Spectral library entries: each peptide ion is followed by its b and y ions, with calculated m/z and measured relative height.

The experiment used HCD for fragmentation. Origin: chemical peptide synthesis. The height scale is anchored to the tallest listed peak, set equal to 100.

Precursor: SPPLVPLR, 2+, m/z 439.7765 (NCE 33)
{175.119, 12} "y1" / {185.092, 18} "b2" / {282.145, 4} "b3" / {347.734, 14} "y6^2+" / {385.256, 15} "y3"
{395.229, 3} "b4" / {396.261, 21} "y7^2+" / {484.324, 11} "y4" / {597.408, 11} "y5" / {694.461, 100} "y6"

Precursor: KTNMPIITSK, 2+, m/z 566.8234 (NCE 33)
{147.113, 84} "y1" / {230.150, 13} "b2" / {234.145, 64} "y2" / {335.193, 54} "y3" / {344.193, 7} "b3"
{448.277, 40} "y4" / {475.233, 12} "b4" / {561.361, 7} "y5" / {658.413, 100} "y6" / {685.370, 30} "b6"
{789.454, 29} "y7" / {798.454, 15} "b7" / {899.502, 9} "b8" / {903.497, 59} "y8" / {986.534, 20} "b9"
{1004.544, 83} "y9"

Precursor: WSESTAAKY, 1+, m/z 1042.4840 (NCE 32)
{274.119, 32} "b2" / {310.176, 100} "y2" / {381.213, 62} "y3" / {403.161, 40} "b3" / {452.250, 46} "y4"
{553.298, 58} "y5" / {640.330, 35} "y6" / {662.278, 28} "b6" / {733.315, 46} "b7" / {769.373, 29} "y7"
{856.405, 23} "y8" / {861.410, 41} "b8"